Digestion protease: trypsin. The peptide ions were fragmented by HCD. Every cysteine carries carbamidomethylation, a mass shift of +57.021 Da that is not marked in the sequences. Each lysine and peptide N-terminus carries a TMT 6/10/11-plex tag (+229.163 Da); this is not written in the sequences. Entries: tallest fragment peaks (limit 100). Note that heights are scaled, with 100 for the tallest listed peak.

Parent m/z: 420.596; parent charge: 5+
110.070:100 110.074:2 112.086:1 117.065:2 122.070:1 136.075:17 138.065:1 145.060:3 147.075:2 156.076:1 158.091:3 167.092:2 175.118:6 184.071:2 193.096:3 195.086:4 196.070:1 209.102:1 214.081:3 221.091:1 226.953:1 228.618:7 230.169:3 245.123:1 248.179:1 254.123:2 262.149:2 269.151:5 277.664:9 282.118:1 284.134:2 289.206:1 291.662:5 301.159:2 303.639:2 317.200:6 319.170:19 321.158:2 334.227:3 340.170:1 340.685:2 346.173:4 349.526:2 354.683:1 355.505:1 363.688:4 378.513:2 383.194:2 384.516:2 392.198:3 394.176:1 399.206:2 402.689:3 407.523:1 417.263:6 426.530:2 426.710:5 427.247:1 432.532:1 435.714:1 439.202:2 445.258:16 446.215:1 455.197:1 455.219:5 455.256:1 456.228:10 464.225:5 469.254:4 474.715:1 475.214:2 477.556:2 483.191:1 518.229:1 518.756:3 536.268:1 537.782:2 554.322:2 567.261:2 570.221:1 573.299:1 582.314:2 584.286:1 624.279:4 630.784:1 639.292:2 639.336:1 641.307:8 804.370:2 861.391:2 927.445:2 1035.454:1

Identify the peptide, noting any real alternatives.
SQHGSGSGHSSGYGQHGSR
Probability correct: 99%

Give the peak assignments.
  110.070 imm. H
  112.086 imm. R-NH3
  117.065 int GS-CO
  136.075 imm. Y
  145.060 int GS
  158.091 y1-NH3
  167.092 int HG-CO
  175.118 y1
  193.096 int GY-CO
  195.086 int HG
  221.091 int GY
  228.618 y4^2+
  230.169 tag ion
  245.123 y2-NH3
  262.149 y2
  282.118 int HGS
  284.134 y5-NH3^2+
  289.206 a1
  291.662 b3^2+
  301.159 y3-H2O
  317.200 b1
  319.170 y3
  321.158 y6^2+
  354.683 b5-H2O^2+
  355.505 b9^3+
  363.688 b5^2+
  383.194 b6-H2O^2+
  384.516 b10^3+
  392.198 b6^2+
  394.176 y7-NH3^2+
  402.689 y7^2+
  417.263 a2
  426.710 b7-H2O^2+
  427.247 b2-H2O
  432.532 b12^3+
  435.714 b7^2+
  439.202 y4-NH3
  445.258 b2
  455.219 b8-H2O^2+
  456.228 y4
  464.225 b8^2+
  474.715 y9^2+
  475.214 y9^2+ iso1
  518.229 y10^2+
  554.322 a3
  567.261 y5-NH3
  582.314 b3
  584.286 y5
  624.279 y6-NH3
  639.292 b12-H2O^2+
  639.336 b4
  641.307 y6
  804.370 y7
  861.391 y8
  927.445 b8
  1035.454 y10

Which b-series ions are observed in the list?
b1, b2, b3, b4, b5, b6, b7, b8, b9, b10 and b12.

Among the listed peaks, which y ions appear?
y1, y2, y3, y4, y5, y6, y7, y8, y9 and y10.

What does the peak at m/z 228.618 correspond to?
For m/z 228.618, the assignment is y4^2+: the last 4 residues (HGSR), charge 2+.